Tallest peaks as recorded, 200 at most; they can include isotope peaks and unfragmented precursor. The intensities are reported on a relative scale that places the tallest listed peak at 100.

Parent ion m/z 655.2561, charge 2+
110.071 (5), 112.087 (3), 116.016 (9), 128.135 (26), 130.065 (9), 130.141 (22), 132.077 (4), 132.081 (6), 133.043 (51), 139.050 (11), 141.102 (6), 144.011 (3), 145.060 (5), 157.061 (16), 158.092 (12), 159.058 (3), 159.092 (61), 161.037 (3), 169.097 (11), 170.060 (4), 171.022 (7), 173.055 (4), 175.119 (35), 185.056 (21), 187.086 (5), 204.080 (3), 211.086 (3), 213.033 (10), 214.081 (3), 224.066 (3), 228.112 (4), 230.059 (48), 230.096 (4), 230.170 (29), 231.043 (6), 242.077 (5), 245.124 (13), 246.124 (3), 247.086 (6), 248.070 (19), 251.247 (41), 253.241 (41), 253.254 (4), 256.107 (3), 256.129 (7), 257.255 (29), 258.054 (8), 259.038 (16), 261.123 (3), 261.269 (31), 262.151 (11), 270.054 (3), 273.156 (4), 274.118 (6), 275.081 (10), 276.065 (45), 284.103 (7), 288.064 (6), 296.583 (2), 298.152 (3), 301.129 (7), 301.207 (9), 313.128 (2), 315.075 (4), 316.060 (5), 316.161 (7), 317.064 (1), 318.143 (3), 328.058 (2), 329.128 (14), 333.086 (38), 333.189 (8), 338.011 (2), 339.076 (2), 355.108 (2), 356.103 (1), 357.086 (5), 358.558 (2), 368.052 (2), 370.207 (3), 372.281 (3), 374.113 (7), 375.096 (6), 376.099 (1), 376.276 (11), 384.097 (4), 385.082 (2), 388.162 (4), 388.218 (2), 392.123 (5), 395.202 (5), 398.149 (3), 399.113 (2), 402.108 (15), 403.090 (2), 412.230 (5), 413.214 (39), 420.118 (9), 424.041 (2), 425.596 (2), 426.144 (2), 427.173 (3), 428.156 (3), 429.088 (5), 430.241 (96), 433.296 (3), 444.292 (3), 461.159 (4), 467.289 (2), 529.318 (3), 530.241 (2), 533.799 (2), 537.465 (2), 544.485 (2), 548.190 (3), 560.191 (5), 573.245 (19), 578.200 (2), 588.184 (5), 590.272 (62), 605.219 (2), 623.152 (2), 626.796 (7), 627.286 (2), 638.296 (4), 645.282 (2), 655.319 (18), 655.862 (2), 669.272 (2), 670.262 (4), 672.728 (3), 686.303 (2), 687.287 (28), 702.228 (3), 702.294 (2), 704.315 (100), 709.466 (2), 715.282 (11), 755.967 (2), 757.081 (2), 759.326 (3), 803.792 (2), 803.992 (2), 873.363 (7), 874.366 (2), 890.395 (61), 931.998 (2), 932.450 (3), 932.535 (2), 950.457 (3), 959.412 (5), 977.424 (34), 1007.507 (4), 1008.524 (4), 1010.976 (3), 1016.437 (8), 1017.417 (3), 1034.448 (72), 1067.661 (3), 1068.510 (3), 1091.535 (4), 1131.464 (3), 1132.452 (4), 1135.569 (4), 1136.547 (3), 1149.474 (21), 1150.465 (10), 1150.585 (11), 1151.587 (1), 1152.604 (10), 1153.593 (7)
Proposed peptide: C(+57.02)DGSWNC(+57.02)PASR
Conf.: confident, 99%
Next best: none found
Mods: carbamidomethylation on C1 and carbamidomethylation on C7; Molecular formula: C51H76N18O19S2; Mass error: +0.1 ppm; Bonds covered: 10 of 10; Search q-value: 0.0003; Protein: Uncharacterized protein (MGAL_10B054671, A0A8B6E647); Taxon: Mytilus galloprovincialis; Measured neutral mass: 1308.498 Da
Annotated peaks: 704.32 y6, 430.24 y4, 1034.45 y9, 590.27 y5, 159.09 Imm-W, 890.40 y7, 133.04 a1, 276.07 b2, 413.21 y4-NH3, 333.09 b3, 175.12 y1, 977.42 y8, 687.29 y6-NH3, 128.14 reporter ion, 130.14 reporter ion, 1149.47 y10, 573.25 y5-NH3, 248.07 a2, 402.11 b4-H2O, 329.13 internal C(+57.02)PA, 245.12 y2-NH3, 158.09 y1-NH3, 262.15 y2, 169.10 internal PA, 275.08 internal NC(+57.02), 420.12 b4, 1016.44 y9-H2O, 333.19 y3, 258.05 b2-H2O, 256.13 internal PAS, 301.13 internal WN, 873.36 y7-NH3, 316.16 y3-NH3, 141.10 internal PA-CO, 247.09 internal NC(+57.02)-CO, 274.12 internal SW, 145.06 internal GS, 588.18 b5-H2O, 392.12 a4, 959.41 y8-H2O, 412.23 y4-H2O, 461.16 internal WNC(+57.02), 173.06 internal DG, 1132.45 y10-NH3, 315.08 b3-H2O, 388.16 internal SWN, 1131.46 y10-H2O, 246.12 internal SW-CO, 112.09 Imm-R-NH3, 702.23 b6-H2O, 256.11 internal SW-H2O, 1017.42 y9-NH3, 548.19 internal SWNC(+57.02), 874.37 y7-NH3+i, 686.30 y6-H2O

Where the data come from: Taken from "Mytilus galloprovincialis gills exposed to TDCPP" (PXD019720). Taxon: Mytilus galloprovincialis. Experimental condition: run type: fraction series; material: gills; mixed conditions: control, solvent control (acetone) and TDCPP 10 µg/L at 7 and 28 days; extract: high pH reversed-phase peptide fraction; fraction: fraction 1. Cleaved with trypsin. Analysis was carried out on LTQ Orbitrap Elite.